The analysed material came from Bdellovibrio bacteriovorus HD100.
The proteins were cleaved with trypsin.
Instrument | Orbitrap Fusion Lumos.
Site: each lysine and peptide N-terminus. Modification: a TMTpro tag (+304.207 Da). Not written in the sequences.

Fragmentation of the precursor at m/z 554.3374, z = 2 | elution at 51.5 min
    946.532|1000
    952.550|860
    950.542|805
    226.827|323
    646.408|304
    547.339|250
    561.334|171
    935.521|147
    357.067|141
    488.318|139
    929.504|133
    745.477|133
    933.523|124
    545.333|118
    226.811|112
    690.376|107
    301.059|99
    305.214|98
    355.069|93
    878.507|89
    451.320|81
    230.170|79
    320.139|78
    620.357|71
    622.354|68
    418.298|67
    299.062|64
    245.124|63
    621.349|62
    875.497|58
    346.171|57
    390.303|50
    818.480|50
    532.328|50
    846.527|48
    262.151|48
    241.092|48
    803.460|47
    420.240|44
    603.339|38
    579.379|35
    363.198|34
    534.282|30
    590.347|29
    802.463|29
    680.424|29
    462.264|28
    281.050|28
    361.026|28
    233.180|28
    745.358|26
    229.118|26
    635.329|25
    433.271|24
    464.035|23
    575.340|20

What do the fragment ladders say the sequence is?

Charge 2+ and m/z 554.3374 put the neutral mass of the precursor at 1106.660 Da.

The y ions, taken from the C-terminus, build up from water plus a proton (19.018):
y2 262.151: +243.133 = a gap, perhaps R + S
y3 363.198: +101.047 = T
y4 462.264: +99.066 = V
y5 561.334: +99.070 = V
y6 690.376: +129.042 = E
Final y -> MH+: 417.29 = L/I with the terminal +304.21

Take a proton (1.007) as the start and read the b series from the N-terminus:
b1 418.298: +417.291 = L/I with the terminal +304.21
b2 547.339: +129.041 = E
b3 646.408: +99.069 = V
b4 745.477: +99.069 = V
b5 846.527: +101.050 = T
Taking water and the last b ion from MH+ leaves 243.13 = a gap, perhaps R + S

So far the sequence reads LEVVT[gap 243.133], with masses in place of the unread parts. L stands for leucine or isoleucine, which have the same mass.

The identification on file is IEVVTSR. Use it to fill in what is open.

243.133: SR, 243.133 by calculation
Whole peptide: calculated 1106.662 Da, measured 1106.660.

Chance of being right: 99%
Annotation:
- y2-NH3, 245.124
- y2, 262.151
- cleaved tag, 305.214
- y3-NH3, 346.171
- y3, 363.198
- a1, 390.303
- b1, 418.298
- y4, 462.264
- precursor-H2O^2, 545.333
- b2, 547.339
- y5, 561.334
- b3, 646.408
- y6, 690.376
- b4, 745.477
- b5, 846.527